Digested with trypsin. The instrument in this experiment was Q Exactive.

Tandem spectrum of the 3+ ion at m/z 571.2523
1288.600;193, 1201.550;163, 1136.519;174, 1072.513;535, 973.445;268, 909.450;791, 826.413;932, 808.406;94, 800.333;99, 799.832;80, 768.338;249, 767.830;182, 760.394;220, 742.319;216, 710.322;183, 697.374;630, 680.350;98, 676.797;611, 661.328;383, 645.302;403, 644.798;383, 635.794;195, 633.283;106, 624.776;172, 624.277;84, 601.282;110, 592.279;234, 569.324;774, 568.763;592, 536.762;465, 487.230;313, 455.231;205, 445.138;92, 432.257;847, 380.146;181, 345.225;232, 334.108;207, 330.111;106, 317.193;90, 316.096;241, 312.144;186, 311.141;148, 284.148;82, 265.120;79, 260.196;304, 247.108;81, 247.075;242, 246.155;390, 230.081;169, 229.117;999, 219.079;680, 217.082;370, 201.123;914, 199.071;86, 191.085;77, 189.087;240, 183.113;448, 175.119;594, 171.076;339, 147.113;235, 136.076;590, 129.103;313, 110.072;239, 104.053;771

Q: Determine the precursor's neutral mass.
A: 1710.735 Da, from (m/z − 1.00728) × 3.

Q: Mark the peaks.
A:
Imm-M: 104.053
Imm-H: 110.072
Imm-Y: 136.076
y1: 175.119
internal SE-CO: 189.087
internal MS-CO: 191.085
internal SE-H2O: 199.071
a2: 201.123
internal SE: 217.082
internal MS: 219.079
b2: 229.117
y2: 246.155
internal DM: 247.075
internal DMS-H2O: 316.096
internal DMS: 334.108
y3: 345.225
internal SEY: 380.146
y4: 432.257
y8-CH4SO++: 455.231
y8++: 487.230
y9-CH4SO++: 536.762
y9++: 568.763
y5: 569.324
y10-CH4SO++: 601.282
y10-H2O++: 624.277
y10-NH3++: 624.776
y10++: 633.283
y11-CH4SO++: 644.798
y11-CH4SO++ isotope: 645.302
y11++: 676.797
y6-NH3: 680.350
y6: 697.374
y12-CH4SO++: 710.322
y12++: 742.319
y13-CH4SO++: 767.830
y13-CH4SO++ isotope: 768.338
y13++: 799.832
y13++ isotope: 800.333
y7-H2O: 808.406
y7: 826.413
y8-CH4SO: 909.450
y8: 973.445
y9-CH4SO: 1072.513
y9: 1136.519
y11-CH4SO: 1288.600

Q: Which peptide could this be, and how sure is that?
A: IDMSEYM[+15.9949]EQHSVAR - 99%

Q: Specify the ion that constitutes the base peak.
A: The peak at m/z 229.117 comes from b2, that is, the first 2 residues (ID), charge 1+.

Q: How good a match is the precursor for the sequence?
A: The theoretical m/z is 571.2520, which gives an error of +0.5 ppm.

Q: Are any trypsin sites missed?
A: None present.

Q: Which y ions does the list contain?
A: y1, y2, y3, y4, y5, y6, y7, y8, y9, y10, y11, y12 and y13.